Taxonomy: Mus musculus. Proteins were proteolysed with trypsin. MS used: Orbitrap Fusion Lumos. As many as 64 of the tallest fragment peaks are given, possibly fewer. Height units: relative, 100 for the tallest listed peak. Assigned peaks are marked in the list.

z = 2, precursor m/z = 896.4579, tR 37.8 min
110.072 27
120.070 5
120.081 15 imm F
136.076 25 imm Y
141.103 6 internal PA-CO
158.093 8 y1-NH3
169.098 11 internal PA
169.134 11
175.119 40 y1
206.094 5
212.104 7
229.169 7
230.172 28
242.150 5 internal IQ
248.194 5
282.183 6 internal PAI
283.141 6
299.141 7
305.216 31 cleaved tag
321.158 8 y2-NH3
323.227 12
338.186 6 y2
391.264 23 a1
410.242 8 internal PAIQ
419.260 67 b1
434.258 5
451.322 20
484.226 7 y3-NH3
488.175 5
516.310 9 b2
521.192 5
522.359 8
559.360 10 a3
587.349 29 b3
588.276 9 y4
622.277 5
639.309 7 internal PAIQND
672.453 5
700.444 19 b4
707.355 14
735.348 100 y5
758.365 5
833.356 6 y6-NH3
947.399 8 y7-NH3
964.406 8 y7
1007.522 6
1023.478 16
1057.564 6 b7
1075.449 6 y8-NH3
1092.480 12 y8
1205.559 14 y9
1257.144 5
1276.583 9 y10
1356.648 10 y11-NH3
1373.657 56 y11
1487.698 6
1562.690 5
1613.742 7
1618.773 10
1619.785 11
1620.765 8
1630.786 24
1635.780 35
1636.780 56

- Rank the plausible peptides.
  [TMTpro]-NPAIQNDFSYYR (confident)

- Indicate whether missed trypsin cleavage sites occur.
  Zero.

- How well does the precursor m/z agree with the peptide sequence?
  The m/z calculates to 896.4529, so the error is +5.6 ppm.

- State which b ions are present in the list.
  b1, b2, b3, b4 and b7.

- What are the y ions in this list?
  y1, y2, y4, y5, y7, y8, y9, y10 and y11.